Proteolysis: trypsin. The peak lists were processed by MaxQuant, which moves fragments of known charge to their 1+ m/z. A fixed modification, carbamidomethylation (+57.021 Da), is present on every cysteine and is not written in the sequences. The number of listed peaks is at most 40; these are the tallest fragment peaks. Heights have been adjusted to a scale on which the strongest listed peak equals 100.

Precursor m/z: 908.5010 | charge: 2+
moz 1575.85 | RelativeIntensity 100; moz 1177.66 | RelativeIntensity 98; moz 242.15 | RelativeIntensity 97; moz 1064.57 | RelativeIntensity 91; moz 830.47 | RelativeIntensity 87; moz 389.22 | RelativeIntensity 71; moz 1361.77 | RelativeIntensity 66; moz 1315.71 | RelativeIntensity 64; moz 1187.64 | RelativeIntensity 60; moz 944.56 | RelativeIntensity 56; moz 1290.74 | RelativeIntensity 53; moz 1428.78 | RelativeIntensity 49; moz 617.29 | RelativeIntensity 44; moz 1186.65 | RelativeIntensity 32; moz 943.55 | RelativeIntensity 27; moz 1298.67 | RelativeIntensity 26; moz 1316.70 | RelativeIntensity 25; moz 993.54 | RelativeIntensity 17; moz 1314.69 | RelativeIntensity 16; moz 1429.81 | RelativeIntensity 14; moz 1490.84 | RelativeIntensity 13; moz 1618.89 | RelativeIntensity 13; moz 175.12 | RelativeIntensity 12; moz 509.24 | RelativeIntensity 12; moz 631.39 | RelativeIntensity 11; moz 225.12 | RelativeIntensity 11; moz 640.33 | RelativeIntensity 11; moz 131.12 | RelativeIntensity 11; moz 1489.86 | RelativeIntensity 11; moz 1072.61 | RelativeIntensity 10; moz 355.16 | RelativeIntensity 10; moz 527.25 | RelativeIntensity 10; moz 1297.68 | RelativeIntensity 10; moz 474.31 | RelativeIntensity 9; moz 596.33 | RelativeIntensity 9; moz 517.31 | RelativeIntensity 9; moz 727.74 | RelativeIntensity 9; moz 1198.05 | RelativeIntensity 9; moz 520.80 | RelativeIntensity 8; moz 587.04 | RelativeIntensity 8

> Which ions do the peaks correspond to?
ion	m/z
y1 +R	175.12
y4 +QTI	517.31
y7 +AEL	830.47
y8 +I	943.55
y9 +E	1072.61
y10 +N	1186.65
y11 +Q	1314.69
b2 +IQ	242.15
b3 +F	389.22
y11-17	1297.68
b2-17	225.12

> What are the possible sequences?
IQFLQNEIAELQTIR
Estimated confidence: 0.99

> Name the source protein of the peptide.
MICOS complex subunit MIC60 (LOC113494706, A0A7E5VKW5, Trichoplusia ni), residues 383 to 397.

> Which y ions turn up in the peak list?
y1, y4, y7, y8, y9, y10 and y11.